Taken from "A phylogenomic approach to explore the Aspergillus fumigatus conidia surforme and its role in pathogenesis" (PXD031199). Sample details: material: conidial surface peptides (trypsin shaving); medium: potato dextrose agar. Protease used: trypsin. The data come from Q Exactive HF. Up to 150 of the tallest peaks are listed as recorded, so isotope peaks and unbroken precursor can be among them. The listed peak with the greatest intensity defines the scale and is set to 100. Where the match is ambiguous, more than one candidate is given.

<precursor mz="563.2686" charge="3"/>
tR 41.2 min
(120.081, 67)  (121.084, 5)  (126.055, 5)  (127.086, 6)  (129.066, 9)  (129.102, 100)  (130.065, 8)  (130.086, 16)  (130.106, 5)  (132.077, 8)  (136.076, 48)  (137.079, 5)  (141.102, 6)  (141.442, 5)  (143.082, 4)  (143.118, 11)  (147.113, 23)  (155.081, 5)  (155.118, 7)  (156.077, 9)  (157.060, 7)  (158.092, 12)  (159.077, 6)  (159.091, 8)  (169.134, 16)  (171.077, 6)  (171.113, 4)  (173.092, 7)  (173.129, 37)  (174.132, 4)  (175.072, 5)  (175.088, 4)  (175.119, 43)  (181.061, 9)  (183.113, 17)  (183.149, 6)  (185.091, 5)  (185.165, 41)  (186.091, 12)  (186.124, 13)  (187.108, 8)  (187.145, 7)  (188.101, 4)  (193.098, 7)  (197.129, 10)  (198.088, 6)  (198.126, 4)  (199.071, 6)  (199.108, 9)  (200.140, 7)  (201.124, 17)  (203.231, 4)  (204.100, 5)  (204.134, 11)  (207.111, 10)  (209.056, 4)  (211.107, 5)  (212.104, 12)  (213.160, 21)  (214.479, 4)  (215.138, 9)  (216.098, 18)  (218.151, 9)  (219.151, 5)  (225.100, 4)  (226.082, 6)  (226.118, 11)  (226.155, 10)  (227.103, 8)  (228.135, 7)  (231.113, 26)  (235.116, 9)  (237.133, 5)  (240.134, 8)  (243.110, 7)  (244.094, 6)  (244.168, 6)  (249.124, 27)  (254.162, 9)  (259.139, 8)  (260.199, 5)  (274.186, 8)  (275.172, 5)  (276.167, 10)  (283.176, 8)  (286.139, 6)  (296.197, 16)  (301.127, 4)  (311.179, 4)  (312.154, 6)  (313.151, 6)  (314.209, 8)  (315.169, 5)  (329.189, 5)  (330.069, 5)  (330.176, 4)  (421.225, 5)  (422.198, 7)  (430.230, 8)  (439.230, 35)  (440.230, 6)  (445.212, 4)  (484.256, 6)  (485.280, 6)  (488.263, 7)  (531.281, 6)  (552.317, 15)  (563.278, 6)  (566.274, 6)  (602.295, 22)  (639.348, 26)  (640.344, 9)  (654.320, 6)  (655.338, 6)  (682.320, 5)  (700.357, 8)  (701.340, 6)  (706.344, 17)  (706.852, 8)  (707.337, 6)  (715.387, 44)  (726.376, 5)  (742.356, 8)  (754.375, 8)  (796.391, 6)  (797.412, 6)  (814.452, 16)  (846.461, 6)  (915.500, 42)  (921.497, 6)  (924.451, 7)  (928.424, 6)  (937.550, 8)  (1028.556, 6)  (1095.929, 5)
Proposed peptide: EFPRTESSDSLYTR (high, 99%)
Error: -0.6 ppm
Share of listed intensity explained: 24%
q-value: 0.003
Residues whose order the peaks leave open: E1-F2, P3-S8
Ion assignments:
175.119	y1 +R
276.167	y2 +T
439.230	y3 +Y
552.317	y4 +L
639.348	y5 +S
754.375	y6 +D
706.344	y12 2+
158.092	y1-NH3
259.139	y2-NH3
421.225	y3-H2O
742.356	b6-H2O
249.124	a2
120.081	imm. F
136.076	imm. Y
121.084	imm. F iso1
137.079	imm. Y iso1
440.230	y3 iso1
706.852	y12 2+ iso1